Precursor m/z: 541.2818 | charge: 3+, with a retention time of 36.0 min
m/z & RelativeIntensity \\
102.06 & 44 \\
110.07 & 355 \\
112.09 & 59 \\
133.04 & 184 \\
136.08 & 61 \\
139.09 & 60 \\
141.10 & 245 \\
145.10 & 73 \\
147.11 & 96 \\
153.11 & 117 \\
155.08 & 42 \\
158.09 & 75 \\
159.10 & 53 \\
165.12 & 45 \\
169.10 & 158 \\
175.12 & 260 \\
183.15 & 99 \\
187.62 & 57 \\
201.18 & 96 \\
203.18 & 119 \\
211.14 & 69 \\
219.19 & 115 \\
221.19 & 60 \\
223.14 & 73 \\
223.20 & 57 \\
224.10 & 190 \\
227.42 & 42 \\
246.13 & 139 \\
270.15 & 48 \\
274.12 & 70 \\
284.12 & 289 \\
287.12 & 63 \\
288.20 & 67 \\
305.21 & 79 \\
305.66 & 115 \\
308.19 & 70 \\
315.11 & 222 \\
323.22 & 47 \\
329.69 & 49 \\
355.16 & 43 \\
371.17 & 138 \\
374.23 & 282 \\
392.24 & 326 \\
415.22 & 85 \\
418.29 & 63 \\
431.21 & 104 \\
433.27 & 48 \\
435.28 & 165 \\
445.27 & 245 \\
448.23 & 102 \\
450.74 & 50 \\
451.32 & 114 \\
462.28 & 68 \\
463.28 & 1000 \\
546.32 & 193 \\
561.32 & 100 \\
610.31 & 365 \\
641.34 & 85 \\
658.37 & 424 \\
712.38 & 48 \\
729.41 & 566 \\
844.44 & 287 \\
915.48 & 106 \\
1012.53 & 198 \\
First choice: (+304.21)-SAM(+15.99)PADAPLC(+57.02)LR [confident, 99%]
Monoisotopic mass: 1620.8271 Da
Precursor error: -2.1 ppm
Organism: Capra hircus
Precursor neutral mass: 1620.824 Da
Order not fixed by the main ion series: none
Assignments:
Imm-R-NH3 112.09
Imm-C(cam) 133.04
internal PA-CO 141.10
y1-NH3 158.09
internal PA 169.10
y1 175.12
internal PL-CO 183.15
internal PL 211.14
internal LC(+57.02)-CO 246.13
internal LC(+57.02) 274.12
internal PAD 284.12
y2 288.20
y5^2 329.69
internal PADA 355.16
b1 392.24
y3-NH3 431.21
a2 435.28
b2-H2O 445.27
y3 448.23
b2 463.28
b3-CH4SO 546.32
y4 561.32
b3 610.31
y5-NH3 641.34
y5 658.37
y6-NH3 712.38
y6 729.41
y7 844.44
y8 915.48
y9 1012.53

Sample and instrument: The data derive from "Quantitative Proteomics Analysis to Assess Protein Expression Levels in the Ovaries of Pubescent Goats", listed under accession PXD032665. Organism: Capra hircus. Sample details: strain: Anhui white goat; material: ovary; itraq mix: prepubertal and pubertal ovaries. Digest: trypsin. The peptides were measured on Q Exactive HF.